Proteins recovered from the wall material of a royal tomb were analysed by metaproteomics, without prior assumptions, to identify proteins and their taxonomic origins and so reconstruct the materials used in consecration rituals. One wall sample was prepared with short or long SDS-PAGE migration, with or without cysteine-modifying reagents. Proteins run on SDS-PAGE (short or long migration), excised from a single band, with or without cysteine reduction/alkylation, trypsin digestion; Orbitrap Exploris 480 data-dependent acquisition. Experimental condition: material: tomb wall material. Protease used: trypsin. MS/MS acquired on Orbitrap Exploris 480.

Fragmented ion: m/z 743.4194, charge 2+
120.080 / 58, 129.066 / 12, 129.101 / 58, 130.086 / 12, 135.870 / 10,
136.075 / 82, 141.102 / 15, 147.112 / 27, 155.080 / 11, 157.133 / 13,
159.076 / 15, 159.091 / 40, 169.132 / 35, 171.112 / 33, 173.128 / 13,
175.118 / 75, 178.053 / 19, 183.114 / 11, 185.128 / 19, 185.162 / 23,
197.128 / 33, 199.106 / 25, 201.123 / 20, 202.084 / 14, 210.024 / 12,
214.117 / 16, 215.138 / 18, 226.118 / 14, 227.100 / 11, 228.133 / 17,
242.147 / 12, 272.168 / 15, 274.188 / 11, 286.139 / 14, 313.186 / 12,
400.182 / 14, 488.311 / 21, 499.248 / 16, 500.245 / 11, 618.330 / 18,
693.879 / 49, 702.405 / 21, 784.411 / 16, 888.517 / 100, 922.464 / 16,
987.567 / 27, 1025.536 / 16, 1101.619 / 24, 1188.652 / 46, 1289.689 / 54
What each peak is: 175.118 -> y1, 274.188 -> y2, 488.311 -> y4, 702.405 -> y6, 888.517 -> y8, 987.567 -> y9, 1101.619 -> y10, 1188.652 -> y11, 1289.689 -> y12, 693.879 -> y13(2+), 197.128 -> b2, 499.248 -> b5, 784.411 -> b8, 169.132 -> a2, 171.112 -> internal-PT-CO, 173.128 -> internal-TV-CO, 199.106 -> internal-PT, 201.123 -> internal-TV, 214.117 -> internal-NV, 215.138 -> internal-LT, 286.139 -> internal-PTS, 400.182 -> internal-PTSN
First choice: VPTSNVSVVDLTVR
Conf.: confident, 99%
Chemical formula: C64H112N18O22
Calculated monoisotopic mass: 1484.8199 Da
Mass error: +3.0 ppm
Intensity explained: 53%
Bond coverage: 10 of 13
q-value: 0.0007
Measured neutral mass: 1484.824 Da
Stretches of unproven order: S7-V8, V9-D10, L11-T12